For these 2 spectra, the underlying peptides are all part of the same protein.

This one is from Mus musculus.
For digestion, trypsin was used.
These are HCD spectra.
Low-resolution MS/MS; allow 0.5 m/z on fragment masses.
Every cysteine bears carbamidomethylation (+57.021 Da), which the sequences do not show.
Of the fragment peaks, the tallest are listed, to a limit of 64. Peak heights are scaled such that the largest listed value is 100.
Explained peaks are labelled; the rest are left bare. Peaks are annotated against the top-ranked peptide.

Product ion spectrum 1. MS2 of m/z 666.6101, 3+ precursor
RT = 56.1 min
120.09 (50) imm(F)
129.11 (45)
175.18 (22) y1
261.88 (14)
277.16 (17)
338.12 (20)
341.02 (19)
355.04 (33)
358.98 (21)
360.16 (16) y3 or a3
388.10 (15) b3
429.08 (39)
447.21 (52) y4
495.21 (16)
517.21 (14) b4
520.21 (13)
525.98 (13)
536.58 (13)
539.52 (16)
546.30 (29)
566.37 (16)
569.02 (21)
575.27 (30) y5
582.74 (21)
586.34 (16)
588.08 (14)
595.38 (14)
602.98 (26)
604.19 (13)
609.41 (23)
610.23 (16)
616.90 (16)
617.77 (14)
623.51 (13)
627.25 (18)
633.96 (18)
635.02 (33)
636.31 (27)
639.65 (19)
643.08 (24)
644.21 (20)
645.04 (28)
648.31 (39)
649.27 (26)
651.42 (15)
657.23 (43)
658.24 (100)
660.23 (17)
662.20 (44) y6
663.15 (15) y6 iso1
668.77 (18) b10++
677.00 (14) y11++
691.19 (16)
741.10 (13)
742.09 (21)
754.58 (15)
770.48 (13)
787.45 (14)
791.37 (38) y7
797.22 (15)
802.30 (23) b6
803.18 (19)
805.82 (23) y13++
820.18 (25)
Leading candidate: [Gln->pyro-Glu]-QEFEERM[Oxidation]EEESQSQGR
Match probability: 0.99

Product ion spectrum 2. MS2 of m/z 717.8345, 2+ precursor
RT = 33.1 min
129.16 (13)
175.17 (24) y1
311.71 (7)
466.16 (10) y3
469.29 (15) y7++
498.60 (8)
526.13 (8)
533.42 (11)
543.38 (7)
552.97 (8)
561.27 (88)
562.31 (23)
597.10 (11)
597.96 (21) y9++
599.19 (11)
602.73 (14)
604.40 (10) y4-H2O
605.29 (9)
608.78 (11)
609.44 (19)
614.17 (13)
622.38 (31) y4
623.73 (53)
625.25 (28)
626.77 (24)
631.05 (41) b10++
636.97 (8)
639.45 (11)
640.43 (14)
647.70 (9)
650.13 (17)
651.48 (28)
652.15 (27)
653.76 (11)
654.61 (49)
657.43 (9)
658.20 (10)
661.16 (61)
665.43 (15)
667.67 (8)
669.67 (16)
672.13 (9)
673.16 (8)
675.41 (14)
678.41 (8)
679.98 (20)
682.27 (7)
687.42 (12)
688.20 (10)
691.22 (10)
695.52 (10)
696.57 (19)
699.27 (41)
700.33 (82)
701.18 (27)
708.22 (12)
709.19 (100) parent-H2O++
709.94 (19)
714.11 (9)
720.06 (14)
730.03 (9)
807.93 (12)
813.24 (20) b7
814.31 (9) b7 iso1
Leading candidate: [Gln->pyro-Glu]-QEKEEADRYQR
Match probability: 0.99

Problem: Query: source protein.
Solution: Structural maintenance of chromosomes protein 1A (Smc1a, Q9CU62).

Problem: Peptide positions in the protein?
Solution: QEKEEADRYQR (201-211), QEFEERMEEESQSQGR (348-363).

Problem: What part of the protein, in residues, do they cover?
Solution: 27 of 1233 residues covered (2%).